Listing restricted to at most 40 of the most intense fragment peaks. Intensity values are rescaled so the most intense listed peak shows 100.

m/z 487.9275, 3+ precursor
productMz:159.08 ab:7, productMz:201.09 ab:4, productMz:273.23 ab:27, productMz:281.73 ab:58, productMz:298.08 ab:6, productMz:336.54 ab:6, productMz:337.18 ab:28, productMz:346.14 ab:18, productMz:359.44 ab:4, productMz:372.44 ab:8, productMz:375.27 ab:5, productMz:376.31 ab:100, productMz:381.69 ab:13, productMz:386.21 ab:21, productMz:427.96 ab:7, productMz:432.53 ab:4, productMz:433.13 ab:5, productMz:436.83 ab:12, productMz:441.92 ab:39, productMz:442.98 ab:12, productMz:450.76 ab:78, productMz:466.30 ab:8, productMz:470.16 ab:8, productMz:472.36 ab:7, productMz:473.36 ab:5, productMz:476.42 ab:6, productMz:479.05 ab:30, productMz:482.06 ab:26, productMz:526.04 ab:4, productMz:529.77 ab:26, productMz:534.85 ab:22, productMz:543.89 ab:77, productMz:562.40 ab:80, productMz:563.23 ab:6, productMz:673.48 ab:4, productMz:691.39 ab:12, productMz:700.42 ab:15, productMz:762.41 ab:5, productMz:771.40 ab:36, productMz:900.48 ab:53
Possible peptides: {"SFHQSLAEWK[TMT6plex]": "99%"}
Mods: a TMT 6/10/11-plex tag on K10; Chemical formula: C65[13C]4H101N16[15N]O18; Matched intensity: 72%; Bond coverage: 4 of 9; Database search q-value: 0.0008
Peaks accounted for:
y1: 376.31
y2: 562.40
y2²⁺: 281.73
y3: 691.39
y3²⁺: 346.14
y4: 762.41
y4²⁺: 381.69
b6: 700.42
b7: 771.40
b7²⁺: 386.21
b8: 900.48
b8²⁺: 450.76
b9²⁺: 543.89
y3-H2O: 673.48
b8-H2O²⁺: 441.92
b9-H2O²⁺: 534.85
imm W: 159.08
y2 isotope: 563.23

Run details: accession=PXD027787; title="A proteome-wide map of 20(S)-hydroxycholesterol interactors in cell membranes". Material from Mus musculus was analysed. Protein cleavage by trypsin. The spectra were recorded with CID fragmentation. Fragments were measured at unit resolution, so match them within 0.5 m/z.